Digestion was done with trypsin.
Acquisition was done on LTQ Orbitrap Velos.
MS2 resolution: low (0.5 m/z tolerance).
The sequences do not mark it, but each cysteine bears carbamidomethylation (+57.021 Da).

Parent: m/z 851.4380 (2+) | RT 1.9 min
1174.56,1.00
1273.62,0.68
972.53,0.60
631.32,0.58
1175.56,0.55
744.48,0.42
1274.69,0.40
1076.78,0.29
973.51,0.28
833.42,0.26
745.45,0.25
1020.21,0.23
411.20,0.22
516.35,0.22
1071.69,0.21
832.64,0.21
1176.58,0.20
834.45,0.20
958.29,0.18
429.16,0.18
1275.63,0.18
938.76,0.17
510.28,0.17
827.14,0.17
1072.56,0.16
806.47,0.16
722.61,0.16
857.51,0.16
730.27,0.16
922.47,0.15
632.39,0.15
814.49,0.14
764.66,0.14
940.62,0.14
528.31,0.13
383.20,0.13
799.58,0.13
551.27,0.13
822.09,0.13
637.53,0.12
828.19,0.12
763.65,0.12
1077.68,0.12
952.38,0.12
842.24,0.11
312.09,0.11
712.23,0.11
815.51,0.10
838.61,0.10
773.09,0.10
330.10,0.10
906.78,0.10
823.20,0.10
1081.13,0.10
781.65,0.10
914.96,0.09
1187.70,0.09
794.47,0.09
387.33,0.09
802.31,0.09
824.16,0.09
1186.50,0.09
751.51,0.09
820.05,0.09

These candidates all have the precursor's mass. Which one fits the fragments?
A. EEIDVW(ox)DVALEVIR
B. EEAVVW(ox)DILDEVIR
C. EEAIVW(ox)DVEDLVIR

Best fit: B
Ion matches (b and y): 6 for A, 17 for B and 5 for C.

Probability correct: 90%
What each peak is: b3-H2O+ 312.09, b3+ 330.10, y3+ 387.33, b4-H2O+ 411.20, b4+ 429.16, b5-H2O+ 510.28, y4+ 516.35, b5+ 528.31, y5+ 631.32, y5+ iso1 632.39, y10++ 637.53, b6-H2O+ 712.23, y12++ 722.61, b6+ 730.27, y6+ 744.48, y6+ iso1 745.45, y7+ 857.51, y8+ 972.53, y8+ iso1 973.51, y9+ 1174.56, y9+ iso1 1175.56, b10+ 1186.50, y10+ 1273.62, y10+ iso1 1274.69